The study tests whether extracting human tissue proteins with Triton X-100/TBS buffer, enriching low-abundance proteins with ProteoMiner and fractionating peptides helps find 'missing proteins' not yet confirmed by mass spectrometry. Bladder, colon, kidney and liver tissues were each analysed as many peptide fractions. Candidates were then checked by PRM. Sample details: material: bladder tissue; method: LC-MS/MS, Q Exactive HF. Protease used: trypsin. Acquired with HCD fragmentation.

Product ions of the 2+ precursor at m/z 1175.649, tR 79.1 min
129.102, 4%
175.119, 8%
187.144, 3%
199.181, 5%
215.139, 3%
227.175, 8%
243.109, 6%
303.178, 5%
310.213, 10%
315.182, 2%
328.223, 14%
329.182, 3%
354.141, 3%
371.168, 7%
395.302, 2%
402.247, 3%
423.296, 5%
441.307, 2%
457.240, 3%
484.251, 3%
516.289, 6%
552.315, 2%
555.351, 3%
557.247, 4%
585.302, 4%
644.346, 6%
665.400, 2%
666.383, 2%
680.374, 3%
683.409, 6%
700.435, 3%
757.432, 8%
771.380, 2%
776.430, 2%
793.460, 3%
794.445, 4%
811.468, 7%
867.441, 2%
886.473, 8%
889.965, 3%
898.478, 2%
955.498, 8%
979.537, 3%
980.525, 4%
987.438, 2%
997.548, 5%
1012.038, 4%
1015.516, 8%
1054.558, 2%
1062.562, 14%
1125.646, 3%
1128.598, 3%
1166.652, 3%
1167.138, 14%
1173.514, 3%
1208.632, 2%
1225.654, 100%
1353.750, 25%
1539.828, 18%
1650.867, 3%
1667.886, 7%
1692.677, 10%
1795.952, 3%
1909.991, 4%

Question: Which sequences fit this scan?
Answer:
  LITINQQWKPIEELQNVQR (99%)

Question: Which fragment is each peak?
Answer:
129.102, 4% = unknown
175.119, 8% = y1
187.144, 3% = internal IT-CO
199.181, 5% = a2
215.139, 3% = internal IT
227.175, 8% = b2
243.109, 6% = internal NQ
303.178, 5% = y2
310.213, 10% = b3-H2O
315.182, 2% = internal WK
328.223, 14% = b3
329.182, 3% = internal TIN
354.141, 3% = unknown
371.168, 7% = internal NQQ
395.302, 2% = unknown
402.247, 3% = y3
423.296, 5% = b4-H2O
441.307, 2% = b4
457.240, 3% = internal TINQ
484.251, 3% = internal INQQ
516.289, 6% = y4
552.315, 2% = unknown
555.351, 3% = b5
557.247, 4% = internal NQQW
585.302, 4% = unknown
644.346, 6% = y5
665.400, 2% = b6-H2O
666.383, 2% = b6-NH3
680.374, 3% = unknown
683.409, 6% = b6
700.435, 3% = unknown
757.432, 8% = y6
771.380, 2% = unknown
776.430, 2% = unknown
793.460, 3% = b7-H2O
794.445, 4% = b7-NH3
811.468, 7% = b7
867.441, 2% = unknown
886.473, 8% = y7
889.965, 3% = y14-NH3(2+)
898.478, 2% = y14(2+)
955.498, 8% = y15(2+)
979.537, 3% = b8-H2O
980.525, 4% = b8-NH3
987.438, 2% = unknown
997.548, 5% = b8
1012.038, 4% = y16(2+)
1015.516, 8% = y8
1054.558, 2% = unknown
1062.562, 14% = y17(2+)
1125.646, 3% = b9
1128.598, 3% = y9
1166.652, 3% = precursor-H2O(2+)
1167.138, 14% = precursor-NH3(2+)
1173.514, 3% = unknown
1208.632, 2% = y10-NH3
1225.654, 100% = y10
1353.750, 25% = y11
1539.828, 18% = y12
1650.867, 3% = y13-NH3
1667.886, 7% = y13
1692.677, 10% = unknown
1795.952, 3% = y14
1909.991, 4% = y15